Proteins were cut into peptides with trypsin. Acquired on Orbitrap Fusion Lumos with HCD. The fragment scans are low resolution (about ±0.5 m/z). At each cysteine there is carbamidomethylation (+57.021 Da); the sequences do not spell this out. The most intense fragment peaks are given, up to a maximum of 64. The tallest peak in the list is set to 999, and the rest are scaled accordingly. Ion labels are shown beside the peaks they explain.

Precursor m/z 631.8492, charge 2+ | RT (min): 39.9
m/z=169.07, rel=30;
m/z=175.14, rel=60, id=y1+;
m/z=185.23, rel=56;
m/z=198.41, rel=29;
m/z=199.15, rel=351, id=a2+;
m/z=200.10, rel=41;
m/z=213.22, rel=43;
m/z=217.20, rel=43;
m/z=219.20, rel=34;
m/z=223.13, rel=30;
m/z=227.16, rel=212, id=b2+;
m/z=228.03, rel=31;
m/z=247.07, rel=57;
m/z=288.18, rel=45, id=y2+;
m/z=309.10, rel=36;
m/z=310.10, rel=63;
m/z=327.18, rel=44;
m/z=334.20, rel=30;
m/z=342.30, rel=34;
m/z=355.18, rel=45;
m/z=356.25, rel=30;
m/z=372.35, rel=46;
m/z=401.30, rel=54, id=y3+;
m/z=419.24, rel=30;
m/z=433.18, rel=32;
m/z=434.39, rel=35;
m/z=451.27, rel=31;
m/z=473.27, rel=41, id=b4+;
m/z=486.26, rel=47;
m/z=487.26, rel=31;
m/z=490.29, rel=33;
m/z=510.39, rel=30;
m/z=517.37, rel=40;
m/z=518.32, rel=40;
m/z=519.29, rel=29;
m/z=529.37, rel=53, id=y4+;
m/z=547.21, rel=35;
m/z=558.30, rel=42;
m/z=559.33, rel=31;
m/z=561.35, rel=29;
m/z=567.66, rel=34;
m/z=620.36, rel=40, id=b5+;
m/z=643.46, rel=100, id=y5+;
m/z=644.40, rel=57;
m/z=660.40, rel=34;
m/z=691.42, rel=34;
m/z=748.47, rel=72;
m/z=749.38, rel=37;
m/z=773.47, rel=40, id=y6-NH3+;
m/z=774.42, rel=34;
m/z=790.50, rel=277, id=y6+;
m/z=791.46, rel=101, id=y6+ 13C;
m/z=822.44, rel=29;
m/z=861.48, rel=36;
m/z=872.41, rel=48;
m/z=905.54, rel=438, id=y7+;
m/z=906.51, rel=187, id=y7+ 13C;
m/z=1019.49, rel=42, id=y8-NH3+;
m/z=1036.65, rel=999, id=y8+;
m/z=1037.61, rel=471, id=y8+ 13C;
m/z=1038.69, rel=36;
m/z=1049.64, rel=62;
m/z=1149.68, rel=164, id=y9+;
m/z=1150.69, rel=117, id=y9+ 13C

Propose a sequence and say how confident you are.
{"ILMDFNQLIR": "99%"}

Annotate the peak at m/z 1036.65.
The m/z 1036.65 peak is y8+, meaning the last 8 residues (MDFNQLIR), charge 1+.